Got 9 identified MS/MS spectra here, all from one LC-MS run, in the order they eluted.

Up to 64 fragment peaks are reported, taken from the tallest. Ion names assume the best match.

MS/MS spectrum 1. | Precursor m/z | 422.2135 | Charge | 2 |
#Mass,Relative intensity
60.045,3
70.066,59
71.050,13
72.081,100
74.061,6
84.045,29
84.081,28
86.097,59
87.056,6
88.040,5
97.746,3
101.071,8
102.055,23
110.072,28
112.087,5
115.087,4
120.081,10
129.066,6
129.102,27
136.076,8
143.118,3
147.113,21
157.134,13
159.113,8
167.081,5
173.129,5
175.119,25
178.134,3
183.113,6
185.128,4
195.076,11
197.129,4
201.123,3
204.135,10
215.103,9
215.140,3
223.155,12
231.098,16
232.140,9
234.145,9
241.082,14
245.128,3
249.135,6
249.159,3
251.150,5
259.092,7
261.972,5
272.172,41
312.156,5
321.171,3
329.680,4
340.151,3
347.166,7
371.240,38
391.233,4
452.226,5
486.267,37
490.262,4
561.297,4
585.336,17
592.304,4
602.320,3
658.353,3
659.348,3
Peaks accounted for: [(175.12, "y1 +R"), (272.17, "y2 +P"), (371.24, "y3 +V"), (486.27, "y4 +D"), (585.34, "y5 +V"), (259.09, "b2 +EE"), (241.08, "b2-H2O"), (340.15, "b3-H2O"), (102.06, "a1"), (231.10, "a2"), (197.13, "int VP"), (215.10, "int VD"), (312.16, "int DVP"), (70.07, "Imm-P"), (72.08, "Imm-V"), (84.05, "Imm-E-H2O"), (88.04, "Imm-D"), (112.09, "Imm-R-NH3")]
Putative peptide: EEVDVPR, almost certain
Modifications: none; Chemical formula: C35H58N10O14; Cleavages seen: 5 of 6; Measured neutral mass: 842.412 Da

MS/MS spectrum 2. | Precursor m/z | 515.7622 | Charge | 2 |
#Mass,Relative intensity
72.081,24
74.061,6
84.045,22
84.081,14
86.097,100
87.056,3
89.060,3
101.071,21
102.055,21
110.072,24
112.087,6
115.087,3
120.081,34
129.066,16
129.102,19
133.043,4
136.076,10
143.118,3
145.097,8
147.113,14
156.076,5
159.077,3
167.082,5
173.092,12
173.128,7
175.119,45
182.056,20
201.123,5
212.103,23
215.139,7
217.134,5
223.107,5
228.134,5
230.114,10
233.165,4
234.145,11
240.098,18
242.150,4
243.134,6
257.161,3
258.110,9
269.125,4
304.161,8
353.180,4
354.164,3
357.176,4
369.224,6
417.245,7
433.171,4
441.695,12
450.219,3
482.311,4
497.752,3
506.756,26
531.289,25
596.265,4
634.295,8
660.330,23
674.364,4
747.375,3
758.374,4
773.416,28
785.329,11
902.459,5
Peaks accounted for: [(175.12, "y1 +R"), (304.16, "y2 +E"), (417.25, "y3 +L"), (531.29, "y4 +N"), (660.33, "y5 +E"), (773.42, "y6 +L"), (902.46, "y7 +E"), (258.11, "b2 +QE"), (240.10, "b2-H2O"), (353.18, "b3-H2O"), (354.16, "b3-NH3"), (596.27, "b5-H2O"), (101.07, "a1"), (230.11, "a2"), (506.76, "precursor-H2O++"), (215.14, "int EL-CO"), (228.13, "int NL"), (243.13, "int EL"), (357.18, "int LEN"), (84.05, "Imm-E-H2O"), (86.10, "Imm-L/I"), (87.06, "Imm-N"), (102.06, "Imm-E"), (112.09, "Imm-R-NH3")]
Putative peptide: QELENLER, almost certain
Modifications: none; Chemical formula: C42H71N13O17; Cleavages seen: 7 of 7; Measured neutral mass: 1029.510 Da

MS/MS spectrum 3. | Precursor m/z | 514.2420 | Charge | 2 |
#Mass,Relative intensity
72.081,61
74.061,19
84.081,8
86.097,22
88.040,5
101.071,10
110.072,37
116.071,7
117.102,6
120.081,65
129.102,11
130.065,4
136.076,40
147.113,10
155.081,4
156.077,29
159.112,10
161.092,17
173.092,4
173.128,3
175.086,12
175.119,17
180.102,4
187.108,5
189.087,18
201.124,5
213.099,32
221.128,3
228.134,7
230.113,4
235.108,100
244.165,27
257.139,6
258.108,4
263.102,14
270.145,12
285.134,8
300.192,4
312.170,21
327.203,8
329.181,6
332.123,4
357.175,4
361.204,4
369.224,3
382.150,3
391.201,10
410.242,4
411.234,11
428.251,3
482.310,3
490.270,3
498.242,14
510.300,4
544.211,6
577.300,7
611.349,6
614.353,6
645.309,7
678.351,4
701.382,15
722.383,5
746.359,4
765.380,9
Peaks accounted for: [(147.11, "y1 +K"), (244.17, "y2 +P"), (391.20, "y3 +M[Oxidation]"), (490.27, "y4 +V"), (577.30, "y5 +S"), (678.35, "y6 +T"), (765.38, "y7 +S"), (263.10, "b2 +DF"), (129.10, "y1-H2O"), (327.20, "y3-CH4SO"), (614.35, "y6-CH4SO"), (701.38, "y7-CH4SO"), (332.12, "b3-H2O"), (88.04, "a1"), (235.11, "a2"), (72.08, "Imm-V"), (74.06, "Imm-T"), (84.08, "Imm-K-NH3"), (120.08, "Imm-F")]
Putative peptide: DFSTSVM[Oxidation]PK, almost certain
Modifications: oxidation on M7; Chemical formula: C44H70N10O16S; Cleavages seen: 7 of 8; Measured neutral mass: 1026.469 Da

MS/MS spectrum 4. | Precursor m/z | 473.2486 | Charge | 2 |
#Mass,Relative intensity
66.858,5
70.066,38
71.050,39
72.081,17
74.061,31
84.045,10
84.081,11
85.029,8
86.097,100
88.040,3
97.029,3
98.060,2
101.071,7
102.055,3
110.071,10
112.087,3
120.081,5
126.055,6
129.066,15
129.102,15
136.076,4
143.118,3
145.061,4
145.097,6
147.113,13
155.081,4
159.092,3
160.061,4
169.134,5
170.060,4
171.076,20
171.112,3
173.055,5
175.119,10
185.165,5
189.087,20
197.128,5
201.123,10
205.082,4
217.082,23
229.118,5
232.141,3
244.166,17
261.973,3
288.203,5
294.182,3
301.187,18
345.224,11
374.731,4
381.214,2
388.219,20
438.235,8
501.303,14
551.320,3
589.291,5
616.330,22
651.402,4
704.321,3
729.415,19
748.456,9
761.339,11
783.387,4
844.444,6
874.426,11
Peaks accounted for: [(147.11, "y1 +K"), (244.17, "y2 +P"), (301.19, "y3 +G"), (388.22, "y4 +S"), (501.30, "y5 +I"), (616.33, "y6 +D"), (729.42, "y7 +I"), (844.44, "y8 +D"), (217.08, "b2 +TD"), (129.10, "y1-H2O"), (74.06, "a1"), (189.09, "a2"), (145.06, "int SG"), (155.08, "int GP"), (201.12, "int IS"), (229.12, "int DI"), (70.07, "Imm-P"), (84.08, "Imm-K-NH3"), (86.10, "Imm-L/I"), (88.04, "Imm-D")]
Putative peptide: TDIDISGPK, almost certain
Modifications: none; Chemical formula: C40H68N10O16; Cleavages seen: 8 of 8; Protein: AHNAK nucleoprotein (AHNAK, A0A8C0MJ24); Residues: 4337-4345; Protein's organism: Canis lupus; Measured neutral mass: 944.483 Da

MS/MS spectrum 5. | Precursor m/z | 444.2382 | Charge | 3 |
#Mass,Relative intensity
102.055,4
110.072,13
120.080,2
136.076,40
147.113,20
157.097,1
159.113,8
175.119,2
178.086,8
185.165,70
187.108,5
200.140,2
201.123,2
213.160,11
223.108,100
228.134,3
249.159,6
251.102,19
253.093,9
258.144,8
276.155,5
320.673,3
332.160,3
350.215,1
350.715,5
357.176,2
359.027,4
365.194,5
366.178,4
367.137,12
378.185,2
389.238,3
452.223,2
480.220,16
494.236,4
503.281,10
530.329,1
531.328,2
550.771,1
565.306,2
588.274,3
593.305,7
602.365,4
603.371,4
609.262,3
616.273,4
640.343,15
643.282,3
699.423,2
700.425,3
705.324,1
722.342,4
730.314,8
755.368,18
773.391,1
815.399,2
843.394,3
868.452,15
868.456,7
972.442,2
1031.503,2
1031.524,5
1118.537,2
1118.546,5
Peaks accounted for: [(147.11, "y1 +K"), (276.16, "y2 +E"), (389.24, "y3 +L"), (503.28, "y4 +N"), (640.34, "y5 +H"), (320.67, "y5++"), (755.37, "y6 +D"), (378.19, "y6++"), (868.45, "y7 +L"), (1031.52, "y8 +Y"), (1118.55, "y9 +S"), (213.16, "b2 +LV"), (258.14, "y2-H2O"), (550.77, "y9-H2O++"), (185.17, "a2"), (159.11, "int VS-CO"), (187.11, "int VS"), (200.14, "int NL-CO"), (223.11, "int SY-CO"), (228.13, "int NL"), (251.10, "int SY"), (253.09, "int DH"), (357.18, "int NLE"), (365.19, "int HNL"), (366.18, "int LDH"), (367.14, "int DHN"), (480.22, "int LDHN"), (494.24, "int HNLE"), (102.06, "Imm-E"), (110.07, "Imm-H"), (136.08, "Imm-Y")]
Putative peptide: LVSYLDHNLEK, almost certain
Modifications: none; Chemical formula: C60H95N15O19; Cleavages seen: 9 of 10; Measured neutral mass: 1329.693 Da

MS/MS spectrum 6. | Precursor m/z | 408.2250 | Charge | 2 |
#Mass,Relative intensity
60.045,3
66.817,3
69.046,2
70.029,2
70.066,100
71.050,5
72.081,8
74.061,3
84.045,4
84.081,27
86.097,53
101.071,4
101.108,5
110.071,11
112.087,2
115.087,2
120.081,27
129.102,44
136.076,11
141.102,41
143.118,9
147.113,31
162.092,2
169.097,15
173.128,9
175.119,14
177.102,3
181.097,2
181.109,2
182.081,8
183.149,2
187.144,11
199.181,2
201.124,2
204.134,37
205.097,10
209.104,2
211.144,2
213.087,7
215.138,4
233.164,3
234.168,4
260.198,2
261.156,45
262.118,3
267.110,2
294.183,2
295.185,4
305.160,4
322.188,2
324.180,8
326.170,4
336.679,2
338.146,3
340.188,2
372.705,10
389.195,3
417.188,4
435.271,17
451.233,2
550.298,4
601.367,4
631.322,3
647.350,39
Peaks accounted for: [(175.12, "y1 +R"), (322.19, "y2 +F"), (435.27, "y3 +L"), (550.30, "y4 +D"), (647.35, "y5 +P"), (324.18, "y5++"), (372.71, "y6++ +P"), (169.10, "b2 +AP"), (305.16, "y2-NH3"), (141.10, "a2"), (213.09, "int PD"), (326.17, "int PDL"), (70.07, "Imm-P"), (86.10, "Imm-L/I"), (112.09, "Imm-R-NH3"), (120.08, "Imm-F")]
Putative peptide: APPDLFR, almost certain
Modifications: none; Chemical formula: C38H58N10O10; Cleavages seen: 6 of 6; Protein: Calpain-2 catalytic subunit (CAPN2, A0A8C0SUD0); Residues: 220-226; Protein's organism: Canis lupus; Measured neutral mass: 814.435 Da

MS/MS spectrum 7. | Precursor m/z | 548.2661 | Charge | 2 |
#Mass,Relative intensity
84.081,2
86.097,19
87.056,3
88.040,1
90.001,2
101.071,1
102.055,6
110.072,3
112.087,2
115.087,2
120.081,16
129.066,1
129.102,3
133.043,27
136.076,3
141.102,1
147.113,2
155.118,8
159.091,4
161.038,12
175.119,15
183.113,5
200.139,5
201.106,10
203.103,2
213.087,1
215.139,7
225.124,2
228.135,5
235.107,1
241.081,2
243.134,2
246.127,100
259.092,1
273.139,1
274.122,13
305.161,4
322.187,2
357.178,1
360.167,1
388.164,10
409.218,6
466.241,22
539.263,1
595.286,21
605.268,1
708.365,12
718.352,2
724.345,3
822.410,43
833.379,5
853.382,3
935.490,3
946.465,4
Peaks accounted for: [(175.12, "y1 +R"), (322.19, "y2 +F"), (409.22, "y3 +S"), (466.24, "y4 +G"), (595.29, "y5 +E"), (708.37, "y6 +L"), (822.41, "y7 +N"), (935.49, "y8 +I"), (274.12, "b2 +C[Carbamidomethyl]I"), (388.16, "b3 +N"), (305.16, "y2-NH3"), (133.04, "a1"), (246.13, "a2"), (360.17, "a3"), (539.26, "precursor-H2O++"), (200.14, "int IN-CO"), (215.14, "int LE-CO"), (225.12, "int LE-H2O"), (228.14, "int IN"), (235.11, "int SF"), (243.13, "int LE"), (357.18, "int NLE"), (86.10, "Imm-L/I"), (87.06, "Imm-N"), (102.06, "Imm-E"), (112.09, "Imm-R-NH3"), (120.08, "Imm-F")]
Putative peptide: C[Carbamidomethyl]INLEGSFR, almost certain
Modifications: carbamidomethylation on C1; Chemical formula: C46H74N14O15S; Cleavages seen: 8 of 8; Measured neutral mass: 1094.518 Da

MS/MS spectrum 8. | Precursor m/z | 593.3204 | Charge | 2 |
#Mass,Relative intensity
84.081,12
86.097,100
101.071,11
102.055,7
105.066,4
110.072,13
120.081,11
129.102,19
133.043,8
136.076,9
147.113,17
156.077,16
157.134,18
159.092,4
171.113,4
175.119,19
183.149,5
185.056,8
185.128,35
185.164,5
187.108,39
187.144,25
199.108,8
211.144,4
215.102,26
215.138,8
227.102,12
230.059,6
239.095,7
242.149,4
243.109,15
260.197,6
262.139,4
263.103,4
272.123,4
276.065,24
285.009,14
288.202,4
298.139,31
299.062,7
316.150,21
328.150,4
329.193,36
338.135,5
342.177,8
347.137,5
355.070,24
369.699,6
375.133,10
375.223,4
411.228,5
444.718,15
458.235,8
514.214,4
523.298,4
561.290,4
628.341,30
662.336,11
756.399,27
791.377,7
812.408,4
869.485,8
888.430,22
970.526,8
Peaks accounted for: [(147.11, "y1 +K"), (262.14, "y2 +D"), (375.22, "y3 +L"), (561.29, "y5 +GE"), (662.34, "y6 +T"), (791.38, "y7 +E"), (888.43, "y8 +P"), (444.72, "y8++"), (185.13, "b2 +LA"), (129.10, "y1-H2O"), (157.13, "a2"), (328.15, "int PET"), (514.21, "int PETGE"), (84.08, "Imm-K-NH3"), (86.10, "Imm-L/I"), (102.06, "Imm-E")]
Putative peptide: LALPETGELDK, almost certain
Modifications: none; Chemical formula: C52H88N12O19; Cleavages seen: 8 of 10; Measured neutral mass: 1184.626 Da

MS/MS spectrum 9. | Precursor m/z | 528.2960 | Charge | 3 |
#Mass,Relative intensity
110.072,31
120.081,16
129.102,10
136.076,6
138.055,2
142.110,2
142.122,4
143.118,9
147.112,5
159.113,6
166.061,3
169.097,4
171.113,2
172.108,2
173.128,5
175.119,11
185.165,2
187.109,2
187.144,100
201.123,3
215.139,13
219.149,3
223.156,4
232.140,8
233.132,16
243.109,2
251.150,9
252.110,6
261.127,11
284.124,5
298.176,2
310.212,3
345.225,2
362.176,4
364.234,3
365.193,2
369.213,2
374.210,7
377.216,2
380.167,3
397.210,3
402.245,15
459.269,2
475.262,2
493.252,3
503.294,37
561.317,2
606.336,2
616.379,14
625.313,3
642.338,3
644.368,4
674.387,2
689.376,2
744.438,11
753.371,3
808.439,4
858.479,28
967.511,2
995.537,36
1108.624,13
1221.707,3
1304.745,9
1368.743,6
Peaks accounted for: [(175.12, "y1 +R"), (232.14, "y2 +G"), (345.23, "y3 +I"), (402.25, "y4 +G"), (503.29, "y5 +T"), (616.38, "y6 +I"), (744.44, "y7 +Q"), (858.48, "y8 +N"), (995.54, "y9 +H"), (1108.62, "y10 +L"), (1221.71, "y11 +I"), (1368.74, "y12 +M[Oxidation]"), (215.14, "b2 +TL"), (362.18, "b3 +M[Oxidation]"), (475.26, "b4 +I"), (967.51, "b8"), (1304.75, "y12-CH4SO"), (298.18, "b3-CH4SO"), (187.14, "a2"), (143.12, "int GI-CO"), (171.11, "int GI"), (223.16, "int LH-CO"), (233.13, "int LM[Oxidation]-CO"), (243.11, "int NQ"), (251.15, "int LH"), (252.11, "int HN"), (261.13, "int LM[Oxidation]"), (364.23, "int ILH"), (365.19, "int LHN"), (374.21, "int LM[Oxidation]I"), (380.17, "int HNQ"), (493.25, "int LHNQ"), (110.07, "Imm-H")]
Putative peptide: TLM[Oxidation]ILHNQITGIGR, almost certain
Modifications: oxidation on M3; Chemical formula: C68H119N21O20S; Cleavages seen: 12 of 13; Protein: Podocan (PODN, A0A8C0MCL0); Residues: 436-449; Protein's organism: Canis lupus; Measured neutral mass: 1581.866 Da

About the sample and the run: Sample source (organism): Canis lupus familiaris. The study asks how in vitro aging (serial passaging) of canine adipose-derived mesenchymal stem cells changes their gene expression and secretome. Conditioned serum-free medium was collected from cells of six donors at passages 3 and 6 and analysed by LC-MS/MS proteomics. The sample: strain: adipose-derived mesenchymal stem cells; material: secretome (conditioned culture medium); health: healthy donor; medium: serum-free DMEM low glucose, 48 h; extract: TCA/deoxycholate protein precipitation, trypsin digest. Proteolysis: trypsin. Data were collected on Q Exactive Plus.